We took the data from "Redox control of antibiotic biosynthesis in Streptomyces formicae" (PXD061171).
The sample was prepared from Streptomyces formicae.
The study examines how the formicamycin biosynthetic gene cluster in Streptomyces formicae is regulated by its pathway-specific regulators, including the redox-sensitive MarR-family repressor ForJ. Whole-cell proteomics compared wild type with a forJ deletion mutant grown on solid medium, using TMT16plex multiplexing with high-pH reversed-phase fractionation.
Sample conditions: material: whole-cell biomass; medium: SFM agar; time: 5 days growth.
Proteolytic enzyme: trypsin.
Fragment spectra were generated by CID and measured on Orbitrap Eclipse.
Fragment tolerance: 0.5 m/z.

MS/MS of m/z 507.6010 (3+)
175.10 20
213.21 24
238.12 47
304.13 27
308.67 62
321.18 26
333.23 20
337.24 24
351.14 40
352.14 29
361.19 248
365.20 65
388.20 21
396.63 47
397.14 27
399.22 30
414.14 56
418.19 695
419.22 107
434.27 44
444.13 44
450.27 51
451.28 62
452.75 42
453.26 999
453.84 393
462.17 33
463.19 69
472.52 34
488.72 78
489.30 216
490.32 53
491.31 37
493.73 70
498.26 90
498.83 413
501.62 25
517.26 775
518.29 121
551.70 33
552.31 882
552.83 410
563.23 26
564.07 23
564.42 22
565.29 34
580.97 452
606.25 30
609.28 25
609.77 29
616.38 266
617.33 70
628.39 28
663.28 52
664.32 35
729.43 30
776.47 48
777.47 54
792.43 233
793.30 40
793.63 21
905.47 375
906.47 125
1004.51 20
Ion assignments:
175.10 → y1 +R
304.13 → y2 +E
361.19 → y3 +G
418.19 → y4 +G
517.26 → y5 +V
616.38 → y6 +V
308.67 → y6²⁺
729.43 → y7 +L
365.20 → y7²⁺
606.25 → b3 +(tmtpro)-DEG
663.28 → b4 +G
792.43 → b5 +E
905.47 → b6 +L
453.26 → b6²⁺
1004.51 → b7 +V
552.31 → b8²⁺ +V
580.97 → b9²⁺ +G
609.28 → b10²⁺ +G
419.22 → y4 13C
518.29 → y5 13C
617.33 → y6 13C
793.30 → b5 13C
906.47 → b6 13C
Putative peptide: (tmtpro)-DEGGELVVGGER
Assignment confidence: very strong
Mass error: +0.6 ppm
Source protein: aldehyde dehydrogenase (NAD(+)) (KY5_7872c, A0A291QM19)
Protein positions: 358-369
Taxon: Streptomyces formicae
Measured neutral mass: 1519.781 Da